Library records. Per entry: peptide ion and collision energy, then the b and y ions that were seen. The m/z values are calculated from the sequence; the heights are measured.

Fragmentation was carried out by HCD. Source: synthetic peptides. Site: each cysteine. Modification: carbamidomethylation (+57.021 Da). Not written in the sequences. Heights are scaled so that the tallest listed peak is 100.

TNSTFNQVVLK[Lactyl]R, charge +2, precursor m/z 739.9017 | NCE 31
175.1190	74	y1
216.0979	100	b2
303.1299	31	b3
375.2350	49	y2
404.1776	10	b4
407.7609	1	y6^2+
488.3191	73	y3
551.2460	7	b5
587.3875	99	y4
588.8404	1	y9^2+
665.2889	6	b6
686.4559	72	y5
793.3475	4	b7
814.5145	53	y6
892.4159	6	b8
928.5574	98	y7
991.4843	3	b9
1075.6259	75	y8
1104.5684	1	b10
1176.6736	39	y9
1263.7056	50	y10
1377.7485	2	y11

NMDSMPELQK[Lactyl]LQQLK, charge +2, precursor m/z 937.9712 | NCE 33
147.1128	47	y1
246.0907	52	b2
260.1969	41	y2
361.1176	18	b3
388.2554	8	y3
448.1497	34	b4
516.3140	13	y4
629.3981	24	y5
648.8797	9	y10^2+
829.5142	24	y6
957.5728	15	y7
1070.6569	22	y8
1199.6995	9	y9
1296.7522	100	y10
1427.7926	5	y11
1514.8247	7	y12
1629.8517	7	y13

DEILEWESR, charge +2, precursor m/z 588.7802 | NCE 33
175.1190	14	y1
245.0768	100	b2
262.1510	24	y2
358.1609	25	b3
391.1936	10	y3
471.2449	2	b4
577.2729	49	y4
706.3155	66	y5
819.3995	99	y6
932.4836	28	y7

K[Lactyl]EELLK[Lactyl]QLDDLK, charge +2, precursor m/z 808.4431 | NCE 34
147.1128	31	y1
260.1969	17	y2
330.1660	100	b2
443.2500	92	b6^2+
459.2086	20	b3
466.2584	9	y7^2+
490.2508	7	y4
572.2926	18	b4
731.3934	7	y6
931.5095	9	y7
1044.5935	8	y8

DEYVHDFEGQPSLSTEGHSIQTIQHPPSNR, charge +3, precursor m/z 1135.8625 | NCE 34
175.1190	17	y1
245.0768	31	b2
408.1401	12	b3
473.2467	16	y4
570.2994	100	y5
759.2944	20	b6
835.4169	21	y7
1014.9321	15	b18^2+
1177.6073	14	y10
1220.4855	16	b10

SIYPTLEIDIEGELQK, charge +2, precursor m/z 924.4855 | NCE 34
147.1128	79	y1
201.1234	100	b2
275.1714	33	y2
388.2554	32	y3
574.3195	63	y5
703.3621	52	y6
816.4462	42	y7
931.4731	65	y8
1044.5571	41	y9
1173.5997	60	y10
1286.6838	34	y11
1387.7314	30	y12
1484.7843	45	y13

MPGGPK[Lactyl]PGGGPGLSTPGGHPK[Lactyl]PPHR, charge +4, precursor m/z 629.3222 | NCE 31
175.1190	22	y1
253.6453	1	y4^2+
286.1220	2	b3
312.1779	4	y2
320.6598	5	b6^2+
343.1435	4	b4
352.1895	1	y9^3+
369.1862	6	b7^2+
384.5405	7	y10^3+
397.6969	3	b8^2+
402.2298	24	y6^2+
409.2306	4	y3
418.2230	3	y11^3+
426.2076	8	b9^2+
440.1962	4	b5
454.7184	9	b10^2+
470.7592	7	y7^2+
484.9284	1	y13^3+
499.2700	1	y8^2+
503.2448	12	b11^2+
506.2834	30	y4
527.7807	7	y9^2+
531.7555	10	b12^2+
536.2864	29	y15^3+
555.2936	1	y16^3+
574.3008	1	y17^3+
576.3071	100	y10^2+
588.2975	3	b13^2+
625.6589	14	y19^3+
626.8309	18	y11^2+
640.3123	43	b6
670.3351	32	b21^3+
670.3469	32	y12^2+
692.3642	1	y20^3+
706.3995	2	y5
726.8890	22	y13^2+
743.7223	5	y22^3+
755.3997	15	y14^2+
787.8852	1	b18^2+
794.3865	5	b8
803.4523	65	y6
803.9261	10	y15^2+
832.4368	7	y16^2+
851.4080	4	b9
860.9475	3	y17^2+
889.4583	3	y18^2+
908.4294	40	b10
937.9846	5	y19^2+
940.5112	2	y7
997.5326	1	y8
1054.5541	5	y9
1062.5037	22	b12
1151.6068	10	y10
1175.5878	1	b13
1252.6545	1	y11
1339.6865	2	y12
1363.6675	1	b15
1452.7706	1	y13

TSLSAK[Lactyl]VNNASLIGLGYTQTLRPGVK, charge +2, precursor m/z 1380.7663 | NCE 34
400.2554	28	y4
660.3563	15	b6
999.5945	31	y9
1219.6793	43	y11
1389.7849	100	y13
1502.8689	40	y14
1702.9850	21	y16

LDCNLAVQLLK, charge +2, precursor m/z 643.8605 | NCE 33
147.1128	51	y1
229.1183	50	b2
260.1969	49	y2
373.2809	39	y3
389.1489	19	b3
501.3395	34	y4
503.1919	23	b4
529.8050	6	y9^2+
600.4079	51	y5
616.2759	12	b5
671.4450	100	y6
784.5291	47	y7
898.5720	51	y8
914.4400	5	b8
1058.6027	33	y9
1173.6296	31	y10

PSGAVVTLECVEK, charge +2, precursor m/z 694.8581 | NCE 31
147.1128	87	y1
185.0921	38	b2
242.1135	37	b3
276.1554	16	y2
313.1506	100	b4
412.2191	68	b5
489.2522	7	y8^2+
511.2875	24	b6
535.2545	19	y4
538.7864	1	y9^2+
574.3050	15	y10^2+
612.3351	3	b7
646.3317	4	y12^2+
664.2971	12	y5
777.3811	21	y6
878.4288	67	y7
977.4972	62	y8
1014.4924	3	b10
1076.5657	36	y9
1113.5609	3	b11
1147.6028	7	y10
1204.6241	9	y11
1291.6562	39	y12

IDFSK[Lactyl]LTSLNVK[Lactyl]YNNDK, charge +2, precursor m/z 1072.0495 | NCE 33
147.1128	21	y1
229.1183	38	b2
262.1397	15	y2
376.1827	46	y3
376.1867	46	b3
463.2187	16	b4
490.2256	71	y4
653.2889	100	y5
663.3348	21	b5
776.4189	16	b6
853.4050	74	y6
952.4734	24	y7
1066.5164	58	y8
1179.6005	37	y9
1266.6324	62	y10
1367.6802	74	y11
1480.7642	48	y12